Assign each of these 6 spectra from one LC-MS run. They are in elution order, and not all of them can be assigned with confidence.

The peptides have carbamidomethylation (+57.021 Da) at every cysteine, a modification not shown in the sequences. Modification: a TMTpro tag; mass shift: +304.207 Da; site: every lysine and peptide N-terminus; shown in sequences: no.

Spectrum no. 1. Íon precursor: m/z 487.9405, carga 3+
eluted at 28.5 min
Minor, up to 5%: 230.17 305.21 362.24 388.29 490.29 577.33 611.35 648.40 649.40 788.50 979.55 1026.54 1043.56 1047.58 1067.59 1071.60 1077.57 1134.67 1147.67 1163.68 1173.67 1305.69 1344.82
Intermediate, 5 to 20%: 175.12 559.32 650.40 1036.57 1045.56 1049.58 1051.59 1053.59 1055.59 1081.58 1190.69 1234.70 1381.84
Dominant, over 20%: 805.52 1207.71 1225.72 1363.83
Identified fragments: y1 +R (175.12), y4 +PTK (805.52), b1 +G (362.24), b2 +Q (490.29), y4-NH3 (788.50), b3-H3PO4 (559.32), intact tag (305.21)
Candidates: {"GQS(+79.97)PTKR": 0.90}
PTMs: phosphorylation on S3 | Elemental formula: C47[13C]14H107N14[15N]4O20P | Calculated monoisotopic mass: 1460.7998 Da | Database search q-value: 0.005 | Source protein: E3 ubiquitin-protein ligase RBBP6 (Rbbp6, P97868) | Neutral mass: 1460.800 Da

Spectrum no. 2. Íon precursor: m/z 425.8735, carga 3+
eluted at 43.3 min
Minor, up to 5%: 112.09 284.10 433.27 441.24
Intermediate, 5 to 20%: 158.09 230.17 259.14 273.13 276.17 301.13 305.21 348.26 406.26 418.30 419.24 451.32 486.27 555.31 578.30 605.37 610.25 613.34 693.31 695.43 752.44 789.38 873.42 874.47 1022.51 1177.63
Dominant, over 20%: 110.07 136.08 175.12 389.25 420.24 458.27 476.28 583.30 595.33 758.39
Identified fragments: y1 +R (175.12), y2 +T (276.17), y3 +L (389.25), y5 +HS(+79.97) (693.31), b1 +D (420.24), b2 +Y (583.30), y1-NH3 (158.09), y2-NH3 (259.14), y4-H3PO4 (458.27), y5-H3PO4 (595.33), y6-H3PO4 (758.39), b4-H3PO4 (789.38), a2 (555.31), YH-CO internal (273.13), YH internal (301.13), Imm-H (110.07), Imm-R-NH3 (112.09), Imm-Y (136.08), intact tag (305.21)
Candidates: {"DYHS(+79.97)LTR": 0.99}
PTMs: phosphorylation on S4 | Elemental formula: C46[13C]7H84N13[15N]2O19P | Calculated monoisotopic mass: 1274.5981 Da | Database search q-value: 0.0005 | Source protein: Integrin beta-4 (Itgb4, A2A863) | Neutral mass: 1274.599 Da

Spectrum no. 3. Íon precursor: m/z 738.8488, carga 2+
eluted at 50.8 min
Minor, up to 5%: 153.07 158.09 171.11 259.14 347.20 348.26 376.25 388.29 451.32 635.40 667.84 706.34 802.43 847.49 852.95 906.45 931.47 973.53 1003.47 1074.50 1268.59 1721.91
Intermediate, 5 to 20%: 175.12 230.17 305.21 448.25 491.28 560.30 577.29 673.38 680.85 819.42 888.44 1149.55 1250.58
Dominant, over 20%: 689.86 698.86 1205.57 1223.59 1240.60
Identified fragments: y1 +R (175.12), y3 +AT (347.20), y4 +T (448.25), y5 +E (577.29), y6 +E (706.34), y7 +I (819.42), b1 +A (376.25), b2 +D (491.28), y1-NH3 (158.09), y2-NH3 (259.14), y8-H3PO4 (888.44), y9-H3PO4 (1003.47), b3-H3PO4 (560.30), b4-H3PO4 (673.38), b5-H3PO4 (802.43), b6-H3PO4 (931.47), a1 (348.26), precursor-H3PO4++ (689.86), intact tag (305.21)
Candidates: {"ADS(+79.97)IEETATR": 0.99}
PTMs: phosphorylation on S3 | Elemental formula: C51[13C]7H99N14[15N]2O26P | Calculated monoisotopic mass: 1475.6830 Da | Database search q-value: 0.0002 | Source protein: A-kinase anchor protein 13 (Akap13, E9Q394) | Neutral mass: 1475.683 Da

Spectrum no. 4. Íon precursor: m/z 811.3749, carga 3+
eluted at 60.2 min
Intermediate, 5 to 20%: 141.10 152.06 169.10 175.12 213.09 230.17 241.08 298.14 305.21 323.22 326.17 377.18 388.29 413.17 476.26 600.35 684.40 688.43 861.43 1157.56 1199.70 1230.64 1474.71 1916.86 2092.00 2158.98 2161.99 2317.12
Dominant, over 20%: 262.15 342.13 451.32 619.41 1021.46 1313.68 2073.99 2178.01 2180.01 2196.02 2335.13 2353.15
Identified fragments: y1 +R (175.12), y2 +S (262.15), y3 +D (377.18), y9 (1021.46), b4 (861.43), b7 +NVR (1230.64), b8-H3PO4 (1313.68), PED internal (342.13), intact tag (305.21)
Candidates: {"TYYENVRT(+79.97)PGTYPEDSR": 0.90}
PTMs: phosphorylation on T8 | Elemental formula: C97[13C]7H156N25[15N]2O38P | Calculated monoisotopic mass: 2431.1018 Da | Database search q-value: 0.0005 | Source protein: Msx2-interacting protein (Spen, Q62504) | Neutral mass: 2431.103 Da

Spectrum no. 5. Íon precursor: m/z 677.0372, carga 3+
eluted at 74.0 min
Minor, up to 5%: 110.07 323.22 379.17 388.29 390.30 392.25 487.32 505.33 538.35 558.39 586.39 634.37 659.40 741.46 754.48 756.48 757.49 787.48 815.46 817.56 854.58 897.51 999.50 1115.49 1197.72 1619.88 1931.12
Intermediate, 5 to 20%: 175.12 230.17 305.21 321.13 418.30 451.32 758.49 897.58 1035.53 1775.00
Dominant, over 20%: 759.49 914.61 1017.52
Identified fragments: y1 +R (175.12), y4 +PLK (817.56), y5 +P (914.61), b1 +L (418.30), b8 (1115.49), y5-NH3 (897.58), b2-H3PO4 (487.32), b3-H3PO4 (586.39), b6-H3PO4 (815.46), b8-H3PO4 (1017.52), a1 (390.30), intact tag (305.21)
Candidates: {"LS(+79.97)VGGDSDPPLKR": 0.75, "LSVGGDS(+79.97)DPPLKR": 0.25}
Localization is not certain.
Source protein: Zinc finger CCCH domain-containing protein 11A (Zc3h11a, Q6NZF1) | Neutral mass: 2028.090 Da

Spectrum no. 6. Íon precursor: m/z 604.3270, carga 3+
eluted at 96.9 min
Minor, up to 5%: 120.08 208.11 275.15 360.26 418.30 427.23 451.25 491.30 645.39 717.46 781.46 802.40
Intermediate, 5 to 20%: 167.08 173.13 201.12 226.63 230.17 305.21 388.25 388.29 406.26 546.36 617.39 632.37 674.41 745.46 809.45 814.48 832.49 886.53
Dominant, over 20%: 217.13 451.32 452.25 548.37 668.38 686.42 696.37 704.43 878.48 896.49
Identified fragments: y1 +K (451.32), y2 +P (548.37), y4 +SS(+79.97) (802.40), b1 +M(+15.99) (452.25), b3 +PF (696.37), b4 +L (809.45), b5 +S (896.49), y3-H3PO4 (617.39), y4-H3PO4 (704.43), b3-CH4SO (632.37), b4-CH4SO (745.46), b5-CH4SO (832.49), b5-H2O (878.48), a3 (668.38), a4 (781.46), LS-CO internal (173.13), LS internal (201.12), Imm-F (120.08), intact tag (305.21)
Candidates: {"M(+15.99)PFLSISS(+79.97)PK": 0.95}
PTMs: oxidation on M1 and phosphorylation on S8 | Elemental formula: C67[13C]14H134N13[15N]4O24PS | Calculated monoisotopic mass: 1809.9597 Da | Source protein: AHNAK nucleoprotein (Ahnak, E9Q616) | Neutral mass: 1809.959 Da

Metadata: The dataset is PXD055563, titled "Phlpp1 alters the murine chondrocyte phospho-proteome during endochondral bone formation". Sample species: Mus musculus. Sample conditions: material: chondrocytes; extract: phosphopeptide enriched (Fe-NTA); fraction: 11. Digested with trypsin. The instrument in this experiment was Orbitrap Fusion Lumos.